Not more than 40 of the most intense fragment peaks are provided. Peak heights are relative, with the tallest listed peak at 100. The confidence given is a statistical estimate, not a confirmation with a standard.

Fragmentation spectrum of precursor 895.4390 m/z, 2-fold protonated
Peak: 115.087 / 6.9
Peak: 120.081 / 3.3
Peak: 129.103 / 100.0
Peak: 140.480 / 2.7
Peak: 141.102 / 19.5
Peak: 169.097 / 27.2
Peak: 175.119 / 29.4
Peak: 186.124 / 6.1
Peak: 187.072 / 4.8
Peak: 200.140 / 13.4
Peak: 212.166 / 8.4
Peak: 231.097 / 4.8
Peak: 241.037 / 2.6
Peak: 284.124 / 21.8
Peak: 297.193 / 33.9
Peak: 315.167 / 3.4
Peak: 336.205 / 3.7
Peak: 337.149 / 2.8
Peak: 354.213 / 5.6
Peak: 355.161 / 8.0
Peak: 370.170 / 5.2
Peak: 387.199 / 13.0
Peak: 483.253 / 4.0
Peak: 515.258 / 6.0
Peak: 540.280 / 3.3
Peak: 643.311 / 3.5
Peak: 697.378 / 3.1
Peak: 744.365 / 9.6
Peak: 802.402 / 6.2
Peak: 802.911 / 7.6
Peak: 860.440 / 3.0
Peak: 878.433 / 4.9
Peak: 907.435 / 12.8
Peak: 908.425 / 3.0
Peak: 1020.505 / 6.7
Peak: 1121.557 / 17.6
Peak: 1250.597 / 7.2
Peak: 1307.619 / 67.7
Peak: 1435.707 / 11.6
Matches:
1. ADPAKGETLYTQGAPDR	very high, 99%
Monoisotopic mass: 1788.8642 Da
Mass error: -0.4 ppm
Matched intensity: 70%
Cleavages seen: 13 of 16
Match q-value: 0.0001
Protein: C-type cytochrome (H16_A3451, Q0K652)
Protein positions: 34-50
Protein's organism: Cupriavidus necator
Residues whose order the peaks leave open: A1-D2, G13-A14, P15-D16
Matched peaks: 175.119 (y(1)+) | 387.199 (y(3)+) | 515.258 (y(5)+) | 643.311 (y(6)+) | 744.365 (y(7)+) | 907.435 (y(8)+) | 1020.505 (y(9)+) | 1121.557 (y(10)+) | 1250.597 (y(11)+) | 1307.619 (y(12)+) | 1435.707 (y(13)+) | 802.402 (y(15)++) | 187.072 (b(2)+) | 284.124 (b(3)+) | 355.161 (b(4)+) | 483.253 (b(5)+) | 540.280 (b(6)+) | 370.170 (y(3)-NH3+) | 337.149 (b(4)-H2O+) | 141.102 (internal PA-CO) | 169.097 (internal PA) | 186.124 (internal KG) | 200.140 (internal AK) | 231.097 (internal ET) | 297.193 (internal PAK) | 315.167 (internal KGE) | 354.213 (internal PAKG)

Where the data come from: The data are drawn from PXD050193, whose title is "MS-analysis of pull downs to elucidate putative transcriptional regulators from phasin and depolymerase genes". The material is from Cupriavidus necator H16. Conditions of this sample: strain: Re2058/pCB113 (derived from H16); material: promoter pull-down eluate from crude protein extract; medium: mineral salts medium with canola oil and urea; treatment: promoter DNA pull-down. Proteolytic enzyme: trypsin. Analysis was carried out on Q Exactive HF. Fragment m/z values are singly charged equivalents where a charge could be assigned, and as recorded otherwise.